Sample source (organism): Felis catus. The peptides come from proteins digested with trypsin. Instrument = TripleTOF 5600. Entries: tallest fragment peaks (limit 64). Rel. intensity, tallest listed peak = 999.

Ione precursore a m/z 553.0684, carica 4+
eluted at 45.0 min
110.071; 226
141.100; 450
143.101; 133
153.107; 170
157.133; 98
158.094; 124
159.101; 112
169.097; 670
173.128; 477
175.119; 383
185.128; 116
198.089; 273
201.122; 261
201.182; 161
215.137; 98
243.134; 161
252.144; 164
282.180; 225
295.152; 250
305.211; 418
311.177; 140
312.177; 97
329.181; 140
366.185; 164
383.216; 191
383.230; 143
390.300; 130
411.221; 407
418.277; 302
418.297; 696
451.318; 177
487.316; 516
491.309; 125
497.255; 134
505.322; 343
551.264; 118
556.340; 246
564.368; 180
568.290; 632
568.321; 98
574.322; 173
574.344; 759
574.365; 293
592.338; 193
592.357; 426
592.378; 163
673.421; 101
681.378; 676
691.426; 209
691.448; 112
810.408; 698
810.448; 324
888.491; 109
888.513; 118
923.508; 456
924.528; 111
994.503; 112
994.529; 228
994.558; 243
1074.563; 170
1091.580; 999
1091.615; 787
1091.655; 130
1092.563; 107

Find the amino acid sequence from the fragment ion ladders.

Precursor: m/z 553.0684; charge: 4+; neutral mass: 2208.244 Da.

Starting from water plus a proton (19.018), the y series reads from the C-terminus:
y1 175.119: +156.101 = R
y2 312.177: +137.058 = H
y3 383.216: +71.039 = A
y4 497.255: +114.039 = N
y5 568.290: +71.035 = A
y6 681.378: +113.088 = L/I
y7 810.408: +129.030 = E
y8 923.508: +113.100 = L/I
y9 994.529: +71.021 = A
y10 1091.580: +97.051 = P
Mass difference, last y ion to MH+: 1117.67 = a gap, not read here

b series, N-terminal residue first, counted from a proton (1.007):
b1 418.297: +417.290 = L/I with the terminal +304.21
b2 505.322: +87.025 = S
b3 592.357: +87.035 = S
b4 691.426: +99.069 = V

Given the precursor mass, the b ion at 691.426 and the y ion at 1091.580 break bonds that are 427.25 apart: a gap, not read here

So far the sequence reads (itraq8)-LSSV[427.25]PALELANAHR, with masses in place of the unread parts. L stands for leucine or isoleucine, which have the same mass.

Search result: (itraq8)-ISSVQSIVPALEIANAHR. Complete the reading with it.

- QSIV: calculated 427.243, observed 427.25
Its calculated mass is 2208.253 Da, and the precursor gives 2208.244.

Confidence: 99%
Peak annotations:
  1091.58 y10
  574.34 b3-H2O
  810.41 y7
  418.30 b1
  681.38 y6
  169.10 int(PA)
  568.29 y5
  487.32 b2-H2O
  173.13 int(SI-CO)
  923.51 y8
  141.10 int(PA-CO)
  592.36 b3
  305.21 cleaved tag
  411.22 int(PALE)
  175.12 y1
  505.32 b2
  201.12 int(SI)
  295.15 y2-NH3
  994.53 y9
  110.07 imm(H)
  282.18 int(PAL)
  691.43 b4
  383.22 y3
  564.37 a3
  1074.56 y10-NH3
  366.19 y3-NH3
  243.13 int(LE)
  329.18 int(QSI)
  497.26 y4
  390.30 a1
  158.09 y1-NH3
  551.26 y5-NH3
  888.51 b6-H2O
  185.13 int(AL)
  673.42 b4-H2O
  215.14 int(LE-CO)
  157.13 int(AL-CO)
  312.18 y2